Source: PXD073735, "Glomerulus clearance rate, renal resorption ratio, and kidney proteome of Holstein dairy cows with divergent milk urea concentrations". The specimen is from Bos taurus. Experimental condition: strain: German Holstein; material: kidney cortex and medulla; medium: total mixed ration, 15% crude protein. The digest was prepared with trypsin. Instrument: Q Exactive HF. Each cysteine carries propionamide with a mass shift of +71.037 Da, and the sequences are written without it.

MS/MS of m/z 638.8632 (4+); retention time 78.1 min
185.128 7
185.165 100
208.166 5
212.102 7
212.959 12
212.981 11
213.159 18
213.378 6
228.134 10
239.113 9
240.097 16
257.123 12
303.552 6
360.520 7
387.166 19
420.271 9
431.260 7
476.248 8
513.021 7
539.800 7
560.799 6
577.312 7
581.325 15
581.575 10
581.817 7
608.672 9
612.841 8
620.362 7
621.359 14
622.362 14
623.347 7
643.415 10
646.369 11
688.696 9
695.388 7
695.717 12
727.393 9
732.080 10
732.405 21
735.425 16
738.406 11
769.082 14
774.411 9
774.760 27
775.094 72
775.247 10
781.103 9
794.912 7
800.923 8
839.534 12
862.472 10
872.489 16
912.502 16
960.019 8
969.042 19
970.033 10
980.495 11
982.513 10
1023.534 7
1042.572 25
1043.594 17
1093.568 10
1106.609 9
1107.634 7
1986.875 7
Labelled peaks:
622.36: y5
735.43: y6 +I
872.49: y7 +H
621.36: y10²⁺ +QQL
727.39: y12²⁺ +PD
912.50: y15²⁺ +TLR
608.67: y15³⁺
969.04: y16²⁺ +L
646.37: y16³⁺
1042.57: y17²⁺ +F
695.39: y17³⁺
1106.61: y18²⁺ +Q
213.16: b2 +LV
612.84: y10-NH3²⁺
185.17: a2
476.25: int(IFNT)
695.72: y17³⁺ 13C
Plausible peptides: {"LVQQFLTLRPDQQLHIFNTLK": "90%"}
Modified residues: none
Molecular formula: C118H190N32O31
Precursor error: -1.5 ppm
Explained intensity: 37%
Backbone bonds with an ion: 10 of 20
Taxon: Bos taurus
Precursor neutral mass: 2551.424 Da